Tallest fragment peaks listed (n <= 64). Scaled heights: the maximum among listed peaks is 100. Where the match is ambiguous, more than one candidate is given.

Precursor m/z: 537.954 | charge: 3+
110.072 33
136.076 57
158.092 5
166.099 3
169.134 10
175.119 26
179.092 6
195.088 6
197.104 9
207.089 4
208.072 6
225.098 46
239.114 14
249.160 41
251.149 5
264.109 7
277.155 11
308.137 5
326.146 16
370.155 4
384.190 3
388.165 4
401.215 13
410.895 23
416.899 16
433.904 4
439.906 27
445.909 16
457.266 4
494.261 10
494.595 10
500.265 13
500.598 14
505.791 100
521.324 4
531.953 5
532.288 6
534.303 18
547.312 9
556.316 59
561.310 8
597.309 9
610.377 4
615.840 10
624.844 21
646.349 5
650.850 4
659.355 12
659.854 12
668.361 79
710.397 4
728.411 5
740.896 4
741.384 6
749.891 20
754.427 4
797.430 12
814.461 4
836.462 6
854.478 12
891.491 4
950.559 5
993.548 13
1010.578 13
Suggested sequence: IYSHTPVSLGRPER, good
Backbone bonds with an ion: 9 of 13 | Protein: Tubulointerstitial nephritis antigen-like (TINAGL1, Q9GZM7) | Location: 380-393 | Organism: Homo sapiens | Precursor neutral mass: 1610.840 Da | Stretches of unproven order: S8-R11, P12-E13
Peaks accounted for: y1 +R = 175.119, y3 +PE = 401.215, y7 = 814.461, y8(2+) +V = 457.266, y9 +P = 1010.578, y9(2+) = 505.791, y10(2+) +T = 556.316, y11(2+) +H = 624.844, y11(3+) = 416.899, y12(2+) +S = 668.361, y12(3+) = 445.909, y13(2+) +Y = 749.891, y13(3+) = 500.265, b2 +IY = 277.155, y1-NH3 = 158.092, y3-NH3 = 384.190, y5-NH3 = 597.309, y6-NH3 = 710.397, y7-NH3 = 797.430, y9-NH3 = 993.548, y10-H2O(2+) = 547.312, y11-H2O(2+) = 615.840, y12-H2O(2+) = 659.355, y12-NH3(2+) = 659.854, y13-NH3(2+) = 741.384, b12-NH3(2+) = 646.349, a2 = 249.160, prec-H2O(3+) = 531.953, prec-NH3(3+) = 532.288, int. SH-CO = 197.104, int. SH-H2O = 207.089, int. SH = 225.098, int. HT = 239.114, int. SHT-H2O = 308.137, int. SHT = 326.146, int. YSH = 388.165, imm. H = 110.072, imm. Y = 136.076, y13(3+) isotope = 500.598

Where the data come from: Organism: Homo sapiens. Peptides were fragmented with HCD.